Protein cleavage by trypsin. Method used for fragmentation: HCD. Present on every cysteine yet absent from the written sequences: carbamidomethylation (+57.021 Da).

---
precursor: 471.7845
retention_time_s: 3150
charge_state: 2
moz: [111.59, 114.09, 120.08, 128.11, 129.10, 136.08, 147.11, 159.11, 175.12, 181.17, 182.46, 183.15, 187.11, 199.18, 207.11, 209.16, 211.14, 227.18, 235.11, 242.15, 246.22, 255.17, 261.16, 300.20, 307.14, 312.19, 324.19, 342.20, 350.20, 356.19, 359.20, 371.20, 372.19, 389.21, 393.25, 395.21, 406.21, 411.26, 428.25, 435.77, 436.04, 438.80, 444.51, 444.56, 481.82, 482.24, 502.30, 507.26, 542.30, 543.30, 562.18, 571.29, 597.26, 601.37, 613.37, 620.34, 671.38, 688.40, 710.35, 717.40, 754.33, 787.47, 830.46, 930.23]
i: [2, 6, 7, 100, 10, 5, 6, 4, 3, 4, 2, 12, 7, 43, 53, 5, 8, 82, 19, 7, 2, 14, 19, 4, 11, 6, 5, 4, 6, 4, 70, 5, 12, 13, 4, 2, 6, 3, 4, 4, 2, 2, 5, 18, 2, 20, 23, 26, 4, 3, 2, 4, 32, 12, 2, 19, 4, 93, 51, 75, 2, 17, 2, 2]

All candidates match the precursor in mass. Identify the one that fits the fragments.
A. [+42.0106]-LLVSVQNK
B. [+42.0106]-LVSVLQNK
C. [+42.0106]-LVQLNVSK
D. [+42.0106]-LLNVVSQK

B ([+42.0106]-LVSVLQNK). Per candidate, the matched b and y ions number 4 for A, 9 for B, 4 for C and 2 for D.

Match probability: 99%
Assignments: 128.11 a(1) | 129.10 y(1)-H2O | 147.11 y(1) | 159.11 VS-CO internal | 187.11 VS internal | 227.18 a(2) | 242.15 LQ internal | 255.17 b(2) | 261.16 y(2) | 324.19 b(3)-H2O | 342.20 b(3) | 371.20 y(3)-H2O | 372.19 y(3)-NH3 | 389.21 y(3) | 428.25 SVLQ internal | 502.30 y(4) | 601.37 y(5) | 671.38 y(6)-NH3 | 688.40 y(6) | 787.47 y(7)